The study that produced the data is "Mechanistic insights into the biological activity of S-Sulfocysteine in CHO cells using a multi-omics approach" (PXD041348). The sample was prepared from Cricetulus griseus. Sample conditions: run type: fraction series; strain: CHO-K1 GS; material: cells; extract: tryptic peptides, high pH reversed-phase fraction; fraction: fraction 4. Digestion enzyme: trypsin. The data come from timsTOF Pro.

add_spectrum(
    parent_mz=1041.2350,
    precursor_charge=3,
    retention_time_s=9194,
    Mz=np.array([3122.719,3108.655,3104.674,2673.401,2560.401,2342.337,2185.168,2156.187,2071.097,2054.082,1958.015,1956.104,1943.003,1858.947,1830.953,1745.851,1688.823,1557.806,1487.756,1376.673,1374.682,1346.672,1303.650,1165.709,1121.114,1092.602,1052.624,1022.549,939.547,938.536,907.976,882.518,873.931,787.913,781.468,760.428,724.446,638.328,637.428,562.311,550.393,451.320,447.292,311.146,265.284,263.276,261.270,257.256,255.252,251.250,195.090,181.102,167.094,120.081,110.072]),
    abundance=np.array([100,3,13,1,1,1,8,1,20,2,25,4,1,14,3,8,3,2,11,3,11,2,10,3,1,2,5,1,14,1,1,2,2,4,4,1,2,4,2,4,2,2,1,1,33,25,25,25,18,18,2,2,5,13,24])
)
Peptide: (+304.21)-AADPTFAM(+15.99)GHAISN(-17.03)GLVLIGTGSSVK(+304.21)
Chance of being right: 30%
Labelled peaks: H immonium = 110.072, y7 = 939.547, F immonium = 120.081, y8 = 1052.624, y5 = 781.468, b3 = 562.311, y9 = 1165.709, y2 = 550.393, y1 = 451.320, y6 = 882.518, y3 = 637.428, y4 = 724.446, y23 = 2560.401, b5 = 760.428, b2 = 447.292